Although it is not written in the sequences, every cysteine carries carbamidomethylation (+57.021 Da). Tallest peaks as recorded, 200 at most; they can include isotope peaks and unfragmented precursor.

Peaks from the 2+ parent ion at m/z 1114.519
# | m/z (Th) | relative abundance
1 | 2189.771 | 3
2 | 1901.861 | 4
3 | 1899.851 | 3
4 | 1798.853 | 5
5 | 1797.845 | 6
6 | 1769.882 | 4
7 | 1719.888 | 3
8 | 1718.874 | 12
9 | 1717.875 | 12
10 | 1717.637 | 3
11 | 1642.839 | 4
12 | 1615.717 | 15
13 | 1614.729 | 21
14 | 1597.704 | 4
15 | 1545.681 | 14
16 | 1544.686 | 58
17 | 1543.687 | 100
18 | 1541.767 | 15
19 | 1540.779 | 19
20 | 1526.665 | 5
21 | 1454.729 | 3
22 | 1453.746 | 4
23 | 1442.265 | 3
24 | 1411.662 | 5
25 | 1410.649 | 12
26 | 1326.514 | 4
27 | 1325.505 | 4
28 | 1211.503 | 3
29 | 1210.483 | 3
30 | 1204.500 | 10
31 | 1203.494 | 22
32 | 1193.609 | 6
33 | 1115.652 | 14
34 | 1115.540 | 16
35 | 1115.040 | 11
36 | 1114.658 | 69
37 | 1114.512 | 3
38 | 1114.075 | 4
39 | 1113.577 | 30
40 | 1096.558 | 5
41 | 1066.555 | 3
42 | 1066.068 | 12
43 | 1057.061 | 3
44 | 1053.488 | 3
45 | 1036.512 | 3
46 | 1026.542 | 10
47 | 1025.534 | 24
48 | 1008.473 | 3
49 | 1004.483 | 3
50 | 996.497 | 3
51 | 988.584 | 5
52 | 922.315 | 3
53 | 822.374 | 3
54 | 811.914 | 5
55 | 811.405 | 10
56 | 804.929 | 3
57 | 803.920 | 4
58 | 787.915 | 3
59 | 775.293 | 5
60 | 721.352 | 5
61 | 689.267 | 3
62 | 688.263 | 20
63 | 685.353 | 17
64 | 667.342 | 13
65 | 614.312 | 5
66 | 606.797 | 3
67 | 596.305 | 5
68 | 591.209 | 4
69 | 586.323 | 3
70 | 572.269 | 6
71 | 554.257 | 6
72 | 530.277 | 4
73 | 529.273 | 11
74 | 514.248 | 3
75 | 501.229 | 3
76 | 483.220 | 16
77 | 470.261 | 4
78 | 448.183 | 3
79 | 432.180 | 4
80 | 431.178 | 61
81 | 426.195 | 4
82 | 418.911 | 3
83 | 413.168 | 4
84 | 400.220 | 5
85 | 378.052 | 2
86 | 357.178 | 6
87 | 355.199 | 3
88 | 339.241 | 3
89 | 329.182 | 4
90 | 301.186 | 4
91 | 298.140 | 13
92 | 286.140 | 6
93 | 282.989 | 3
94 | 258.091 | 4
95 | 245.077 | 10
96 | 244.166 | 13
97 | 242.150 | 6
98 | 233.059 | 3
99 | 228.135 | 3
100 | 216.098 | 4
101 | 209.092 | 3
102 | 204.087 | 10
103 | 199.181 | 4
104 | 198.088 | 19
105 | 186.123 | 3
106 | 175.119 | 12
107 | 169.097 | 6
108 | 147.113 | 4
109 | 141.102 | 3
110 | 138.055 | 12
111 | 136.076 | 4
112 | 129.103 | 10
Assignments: 431.178 y4 | 591.209 y5 +C | 688.263 y6 +P | 775.293 y7 +S | 1203.494 y11 | 1543.687 y14 +PSR | 1614.729 y15 +A | 1899.851 y18 +GDL | 216.098 b3 +GSA | 329.182 b4 +L | 501.229 b6 +GD | 614.312 b7 +L | 685.353 b8 +A | 1025.534 b11 +PSR | 1453.746 b15 | 1540.779 b16 +S | 1797.845 b18 +PC | 245.077 y2-H2O | 413.168 y4-H2O | 1526.665 y14-NH3 | 1597.704 y15-NH3 | 198.088 b3-H2O | 483.220 b6-H2O | 596.305 b7-H2O | 667.342 b8-H2O | 301.186 a4 | 586.323 a7 | 1114.512 precursor++ | 141.102 internal AP-CO | 169.097 internal AP | 242.150 internal ALG | 258.091 internal PC | 286.140 internal LGD | 298.140 internal PAE | 357.178 internal ALGD | 432.180 y4 13C | 689.267 y6 13C | 1026.542 b11 13C | 1204.500 y11 13C | 1544.686 y14 13C | 1545.681 y14 13C2 | 1798.853 b18 13C
Best match: GSALGDLAPSRPPSFSPCPAED
Confidence: fairly confident
PTMs: only the fixed ones
Molecular formula: C95H146N26O34S
Calculated monoisotopic mass: 2227.0215 Da
Protein's organism: Homo sapiens
Order not shown by the fragments: G1-A3, G5-D6, P9-R11, P12-F15, P19-D22

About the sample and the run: The origin of the sample is Homo sapiens. Conditions of this sample: material: bladder tissue; method: LC-MS/MS, Q Exactive HF. Fragmentation | HCD.